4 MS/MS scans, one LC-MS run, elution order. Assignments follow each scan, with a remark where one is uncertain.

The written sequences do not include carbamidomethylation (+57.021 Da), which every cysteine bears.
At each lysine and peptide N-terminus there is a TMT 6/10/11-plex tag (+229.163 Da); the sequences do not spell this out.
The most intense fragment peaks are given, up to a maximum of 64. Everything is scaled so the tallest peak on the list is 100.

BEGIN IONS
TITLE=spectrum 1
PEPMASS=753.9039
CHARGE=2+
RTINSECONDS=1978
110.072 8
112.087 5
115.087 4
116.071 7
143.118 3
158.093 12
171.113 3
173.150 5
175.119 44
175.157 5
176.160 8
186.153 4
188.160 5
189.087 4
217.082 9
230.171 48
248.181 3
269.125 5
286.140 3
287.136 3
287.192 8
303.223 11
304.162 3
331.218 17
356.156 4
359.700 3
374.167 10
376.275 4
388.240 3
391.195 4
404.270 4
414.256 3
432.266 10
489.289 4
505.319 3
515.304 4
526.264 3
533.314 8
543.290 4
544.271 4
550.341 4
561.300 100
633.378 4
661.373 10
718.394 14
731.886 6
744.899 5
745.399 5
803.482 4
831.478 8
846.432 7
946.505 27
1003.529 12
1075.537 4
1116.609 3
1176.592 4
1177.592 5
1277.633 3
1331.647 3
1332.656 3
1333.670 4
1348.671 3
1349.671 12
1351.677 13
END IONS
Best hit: TTTQGLDGLSER - near certain
Elemental formula: C59[13C]4H108N17[15N]O24 | Theoretical neutral mass: 1505.7888 Da
Fragment assignments: y5 (561.30), intact tag (230.17), y1 (175.12), b7 (946.51), b1 (331.22), b5 (718.39), b8 (1003.53), y1-NH3 (158.09), a1 (303.22), b4 (661.37), y3-NH3 (374.17), b2 (432.27), int(SE) (217.08), b3 (533.31), b6 (831.48), y8 (846.43), precursor-H2O++ 13C (745.40), precursor-H2O++ (744.90), R-NH3 immonium (112.09), y11 13C (1177.59), y11 (1176.59), a6 (803.48), y5-H2O (543.29), int(SE-CO) (189.09), y3 (391.20), y10 (1075.54), a2 (404.27), b3-H2O (515.30), y5-NH3 (544.27), a4 (633.38), int(GL-CO) (143.12), b2-H2O (414.26), int(GL) (171.11), int(GLD) (286.14), y2-NH3 (287.14), b9 (1116.61), a3 (505.32), y2 (304.16)

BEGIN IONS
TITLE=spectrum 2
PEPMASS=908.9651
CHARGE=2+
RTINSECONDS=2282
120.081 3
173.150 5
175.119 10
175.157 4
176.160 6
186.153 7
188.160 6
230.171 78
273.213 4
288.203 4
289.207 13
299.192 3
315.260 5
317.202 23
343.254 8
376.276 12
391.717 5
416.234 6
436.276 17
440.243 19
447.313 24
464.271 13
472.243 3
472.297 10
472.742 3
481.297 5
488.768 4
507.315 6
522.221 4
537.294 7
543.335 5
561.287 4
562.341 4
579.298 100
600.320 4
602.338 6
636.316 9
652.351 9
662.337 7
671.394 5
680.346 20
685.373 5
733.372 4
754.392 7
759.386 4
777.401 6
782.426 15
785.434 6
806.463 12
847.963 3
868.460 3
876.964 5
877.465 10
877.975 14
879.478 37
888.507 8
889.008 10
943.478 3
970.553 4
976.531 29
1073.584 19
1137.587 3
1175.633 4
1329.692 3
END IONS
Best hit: SFDTPPPPM(+15.99)D(-18.01)EK - likely; alternatively SFDTPPPPM(+15.99)DE(-18.01)K - long shot
Organism: Mus musculus
Fragment assignments (first sequence): b3 (579.30), intact tag (230.17), y6-CH4SO (879.48), y7-CH4SO (976.53), b1 (317.20), b4 (680.35), y6-CH4SO++ (440.24), y8-CH4SO (1073.58), a2 (436.28), y5-CH4SO (782.43), precursor-CH4SO++ 13C2 (877.98), a1 (289.21), b2 (464.27), y1 (376.28), precursor-CH4SO++ 13C (877.47), a4 (652.35), b4-H2O (662.34), b5 (777.40), y3 (602.34), y4-CH4SO (685.37), precursor-CH4SO++ (876.96), b3-H2O (561.29), b5-H2O (759.39), y6 (943.48), y6++ 13C (472.74), y8 (1137.59), y6++ (472.24), F immonium (120.08)

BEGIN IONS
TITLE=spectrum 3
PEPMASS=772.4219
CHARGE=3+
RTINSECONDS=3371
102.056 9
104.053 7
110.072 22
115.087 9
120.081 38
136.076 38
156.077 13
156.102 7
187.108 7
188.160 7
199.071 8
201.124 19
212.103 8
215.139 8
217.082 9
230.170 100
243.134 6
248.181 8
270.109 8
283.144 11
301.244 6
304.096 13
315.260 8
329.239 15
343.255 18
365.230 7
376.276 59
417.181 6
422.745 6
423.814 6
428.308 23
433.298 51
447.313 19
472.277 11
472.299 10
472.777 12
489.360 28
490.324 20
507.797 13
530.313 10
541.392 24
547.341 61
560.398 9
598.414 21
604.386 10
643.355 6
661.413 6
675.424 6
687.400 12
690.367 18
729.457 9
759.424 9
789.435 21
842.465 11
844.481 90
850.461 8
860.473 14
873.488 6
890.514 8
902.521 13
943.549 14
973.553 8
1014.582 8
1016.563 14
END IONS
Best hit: VVIGMDVAASEFYRN(+0.98)GK - very likely
Elemental formula: C98[13C]8H169N23[15N]2O30S | Theoretical neutral mass: 2314.2397 Da | Organism: Mus musculus
Fragment assignments: intact tag (230.17), b6 (844.48), y1 (376.28), y2 (433.30), Y immonium (136.08), F immonium (120.08), b3 (541.39), b2 (428.31), b4 (598.41), b1 (329.24), b7 (943.55), int(GMD) (304.10), y4-NH3 (687.40), y3-H2O (530.31), E immonium (102.06), b5 (729.46), y5-NH3 (850.46), b8 (1014.58), M immonium (104.05), a1 (301.24), int(IGMD) (417.18)

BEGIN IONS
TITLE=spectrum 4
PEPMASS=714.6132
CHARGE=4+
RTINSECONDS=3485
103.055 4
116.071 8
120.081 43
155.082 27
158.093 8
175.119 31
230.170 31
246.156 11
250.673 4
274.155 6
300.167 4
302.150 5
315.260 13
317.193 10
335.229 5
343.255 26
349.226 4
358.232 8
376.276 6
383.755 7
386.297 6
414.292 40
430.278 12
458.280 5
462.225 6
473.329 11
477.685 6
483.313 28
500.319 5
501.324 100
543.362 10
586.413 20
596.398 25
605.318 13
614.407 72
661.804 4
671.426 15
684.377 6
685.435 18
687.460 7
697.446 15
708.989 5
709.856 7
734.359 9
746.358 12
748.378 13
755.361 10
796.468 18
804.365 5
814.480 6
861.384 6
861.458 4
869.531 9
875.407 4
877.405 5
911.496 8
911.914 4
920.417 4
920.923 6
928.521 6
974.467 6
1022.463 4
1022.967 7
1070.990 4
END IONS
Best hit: unassigned

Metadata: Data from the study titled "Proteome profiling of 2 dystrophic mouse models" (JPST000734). Derived from Mus musculus. Proteome profiling of tibialis anterior muscle from wild-type C57BL/6 mice and two dystrophin-deficient Duchenne muscular dystrophy models (mdx and mdx52) at three ages, with three mice per group. Each age was analysed as one TMT10 set containing all three genotypes, then fractionated by peptide isoelectric focusing. Recorded for this sample: strain: C57BL/6 background; material: tibialis anterior muscle; health: mixed: healthy and Duchenne muscular dystrophy models; multiplexed genotypes: wild type, mdx, mdx52 (3 mice each); fraction: IEF fraction 39. Protein cleavage by trypsin. Setup: Q Exactive, HCD.